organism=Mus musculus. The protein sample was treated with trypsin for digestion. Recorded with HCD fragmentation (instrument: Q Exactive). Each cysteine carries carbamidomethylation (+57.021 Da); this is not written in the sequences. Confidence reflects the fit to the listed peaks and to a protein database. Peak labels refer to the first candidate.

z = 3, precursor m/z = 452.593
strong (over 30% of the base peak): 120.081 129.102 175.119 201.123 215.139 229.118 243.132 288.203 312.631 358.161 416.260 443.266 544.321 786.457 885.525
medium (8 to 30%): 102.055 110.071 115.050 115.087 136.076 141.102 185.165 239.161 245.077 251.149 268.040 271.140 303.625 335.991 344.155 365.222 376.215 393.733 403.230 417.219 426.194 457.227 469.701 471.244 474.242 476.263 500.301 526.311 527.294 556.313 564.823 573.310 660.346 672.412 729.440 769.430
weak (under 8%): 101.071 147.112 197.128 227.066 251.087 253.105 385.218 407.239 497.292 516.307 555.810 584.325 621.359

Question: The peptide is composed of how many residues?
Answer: Peptide length = 10 residues.

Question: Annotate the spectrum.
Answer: Q immonium = 101.07; E immonium = 102.06; y1 = 175.12; internal DL-CO = 201.12; a2 = 215.14; internal ED-H2O = 227.07; internal DL = 229.12; b2 = 243.13; internal ED = 245.08; y2 = 288.20; b3 = 358.16; y5-NH3++ = 385.22; y5++ = 393.73; y3 = 416.26; y6++ = 443.27; internal EDLV = 457.23; b4 = 471.24; y4-H2O = 526.31; y4-NH3 = 527.29; y4 = 544.32; y5-NH3 = 769.43; y5 = 786.46; y6 = 885.53

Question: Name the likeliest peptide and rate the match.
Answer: {"LEDLVK[GG]QQIR": 0.99}